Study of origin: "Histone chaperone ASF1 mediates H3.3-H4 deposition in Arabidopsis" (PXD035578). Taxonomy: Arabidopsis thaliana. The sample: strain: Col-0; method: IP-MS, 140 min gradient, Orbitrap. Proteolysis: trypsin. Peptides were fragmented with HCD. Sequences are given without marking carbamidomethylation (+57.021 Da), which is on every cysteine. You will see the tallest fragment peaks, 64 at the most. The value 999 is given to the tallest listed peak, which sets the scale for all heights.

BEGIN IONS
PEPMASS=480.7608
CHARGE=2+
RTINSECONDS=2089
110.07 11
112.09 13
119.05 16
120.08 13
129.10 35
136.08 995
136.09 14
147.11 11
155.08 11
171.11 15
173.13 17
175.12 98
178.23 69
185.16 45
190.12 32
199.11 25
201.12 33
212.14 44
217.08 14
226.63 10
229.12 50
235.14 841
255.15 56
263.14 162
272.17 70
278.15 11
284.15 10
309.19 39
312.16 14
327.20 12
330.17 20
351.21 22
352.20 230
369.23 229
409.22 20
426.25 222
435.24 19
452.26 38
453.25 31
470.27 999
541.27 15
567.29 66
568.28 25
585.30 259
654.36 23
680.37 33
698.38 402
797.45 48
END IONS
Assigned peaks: y1 at 175.12, y2 at 272.17, y3 at 369.23, y4 at 470.27, y5 at 585.30, y6 at 698.38, y7 at 797.45, b2 at 263.14, y2-NH3 at 255.15, y3-H2O at 351.21, y3-NH3 at 352.20, y4-H2O at 452.26, y4-NH3 at 453.25, y4-H2O(2+) at 226.63, y5-H2O at 567.29, y5-H2O(2+) at 284.15, y6-H2O at 680.37, a2 at 235.14, int TP-CO at 171.11, int TP at 199.11, int ID-CO at 201.12, int DT at 217.08, int ID at 229.12, int IDT at 330.17, imm R-NH3 at 112.09, imm Y at 136.08
Best candidate: YVIDTPPR [99%]
Modifications: none
Elemental formula: C44H69N11O13
Calculated mass: 959.5076 Da
Precursor error: -0.6 ppm
Share of listed intensity explained: 87%
Backbone bonds with an ion: 7 of 7
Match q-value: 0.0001
Order not shown by the fragments: none